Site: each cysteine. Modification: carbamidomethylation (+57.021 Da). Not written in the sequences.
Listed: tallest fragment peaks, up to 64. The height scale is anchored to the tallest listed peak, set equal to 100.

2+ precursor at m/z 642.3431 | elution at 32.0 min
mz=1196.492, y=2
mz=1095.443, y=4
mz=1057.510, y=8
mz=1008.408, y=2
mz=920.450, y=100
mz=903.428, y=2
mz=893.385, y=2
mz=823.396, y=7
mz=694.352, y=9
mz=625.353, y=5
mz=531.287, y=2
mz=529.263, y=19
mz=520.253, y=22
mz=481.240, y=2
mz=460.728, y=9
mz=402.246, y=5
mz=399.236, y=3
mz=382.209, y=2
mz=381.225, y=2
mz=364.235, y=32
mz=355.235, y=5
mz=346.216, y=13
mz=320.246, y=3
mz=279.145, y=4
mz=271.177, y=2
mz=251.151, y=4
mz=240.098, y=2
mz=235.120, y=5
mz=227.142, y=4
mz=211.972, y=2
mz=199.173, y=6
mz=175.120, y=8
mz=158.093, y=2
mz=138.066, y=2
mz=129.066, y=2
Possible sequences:
#1 LIHPEYEAGVR (confident)
Modifications: none; Molecular formula: C58H90N16O17; Calculated mass: 1282.6670 Da; Explained intensity: 78%; Bonds covered: 7 of 10; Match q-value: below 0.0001; Species: Brucella abortus
Explained peaks: y1 at 175.120 | y4 at 402.246 | y5 at 531.287 | y6 at 694.352 | y7 at 823.396 | y8 at 920.450 | y8 2+ at 460.728 | y9 at 1057.510 | y9 2+ at 529.263 | b3 at 364.235 | y1-NH3 at 158.093 | y8-NH3 at 903.428 | y9-H2O 2+ at 520.253 | int(AG) at 129.066 | int(HP) at 235.120 | int(IH) at 251.151

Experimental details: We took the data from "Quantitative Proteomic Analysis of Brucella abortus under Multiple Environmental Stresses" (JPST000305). Source organism: Brucella abortus. Recorded for this sample: strain: 104-M; material: cells. Peptides were generated by digestion with trypsin. The peptides were measured on Q Exactive.